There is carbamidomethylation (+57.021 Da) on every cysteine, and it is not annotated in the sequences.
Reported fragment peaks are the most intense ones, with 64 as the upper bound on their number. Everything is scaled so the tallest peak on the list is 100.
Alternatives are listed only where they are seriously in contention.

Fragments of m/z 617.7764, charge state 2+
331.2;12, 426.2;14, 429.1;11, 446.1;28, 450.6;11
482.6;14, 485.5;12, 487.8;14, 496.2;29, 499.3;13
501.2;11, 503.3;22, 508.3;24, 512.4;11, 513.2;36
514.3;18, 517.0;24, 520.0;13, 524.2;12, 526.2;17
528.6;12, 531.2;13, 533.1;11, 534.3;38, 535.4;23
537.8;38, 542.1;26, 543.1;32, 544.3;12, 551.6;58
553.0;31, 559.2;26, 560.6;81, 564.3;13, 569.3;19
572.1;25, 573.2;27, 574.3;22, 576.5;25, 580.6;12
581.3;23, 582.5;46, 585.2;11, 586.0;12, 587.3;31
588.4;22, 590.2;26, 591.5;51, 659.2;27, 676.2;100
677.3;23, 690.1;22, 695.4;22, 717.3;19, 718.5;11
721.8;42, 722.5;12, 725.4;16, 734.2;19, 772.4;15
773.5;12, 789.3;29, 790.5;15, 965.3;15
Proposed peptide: DSNEIYSRHN [very strong, 99%]
Formula: C50H75N17O20
Error: +0.7 ppm
Explained intensity: 29%
Backbone bonds with an ion: 6 of 9
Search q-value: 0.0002
Source protein: ER membrane protein complex subunit 1 (emc1, O13981)
Taxon: Schizosaccharomyces pombe
Observed mass: 1233.538 Da
Matched peaks:
- y5+, 676.2
- y9++, 560.6
- y4+, 513.2
- y4-NH3+, 496.2
- y6+, 789.3
- b4+, 446.1
- y5-NH3+, 659.2
- b5-NH3+, 542.1
- b5+, 559.2
- y5+ iso1, 677.3
- b8+, 965.3
- y3+, 426.2
- b4-NH3+, 429.1

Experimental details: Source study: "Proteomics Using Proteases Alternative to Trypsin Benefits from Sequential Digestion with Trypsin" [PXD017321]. Sample: Schizosaccharomyces pombe OY26. Recorded for this sample: strain: oy26; material: whole cell lysate; extract: in-gel digest with AspN. The peptides come from proteins digested with Asp-N. Tandem mass spectra were obtained on LTQ Orbitrap Elite by means of CID fragmentation. Fragment masses are of low resolution, good to about 0.5 m/z.